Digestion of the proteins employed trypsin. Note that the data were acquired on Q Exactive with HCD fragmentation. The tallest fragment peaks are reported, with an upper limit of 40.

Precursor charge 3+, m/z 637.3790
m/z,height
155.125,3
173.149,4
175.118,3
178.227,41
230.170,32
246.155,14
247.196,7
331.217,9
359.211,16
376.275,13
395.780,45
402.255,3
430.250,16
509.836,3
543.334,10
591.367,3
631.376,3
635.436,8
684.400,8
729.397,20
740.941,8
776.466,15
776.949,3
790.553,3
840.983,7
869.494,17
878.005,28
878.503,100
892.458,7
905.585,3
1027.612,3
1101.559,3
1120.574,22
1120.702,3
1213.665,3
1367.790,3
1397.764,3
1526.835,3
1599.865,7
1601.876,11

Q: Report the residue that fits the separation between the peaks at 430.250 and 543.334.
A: Delta = 113.084; match: leucine or isoleucine (L/I) (residue mass 113.084).

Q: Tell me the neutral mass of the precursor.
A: Applying (m/z − 1.00728) × 3 yields 1909.115 Da.

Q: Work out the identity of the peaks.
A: 376.275 (y1 +K[TMT6plex]), 790.553 (y3 +GK[TMT6plex]), 395.780 (y3²⁺), 905.585 (y4 +D), 509.836 (y5²⁺ +L), 591.367 (y6²⁺ +Y), 1367.790 (y8 +GE), 684.400 (y8²⁺), 740.941 (y9²⁺ +L), 776.466 (y10²⁺ +A), 359.211 (b1 +[TMT6plex]-E), 430.250 (b2 +A), 543.334 (b3 +L), 729.397 (b5 +GE), 892.458 (b6 +Y), 1120.574 (b8 +LD), 331.217 (a1), 402.255 (a2), 631.376 (parent-H2O³⁺), 230.170 (intact tag)

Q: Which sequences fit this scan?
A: {"[TMT6plex]-EALGEYLDGK[TMT6plex]K[TMT6plex]": 0.99}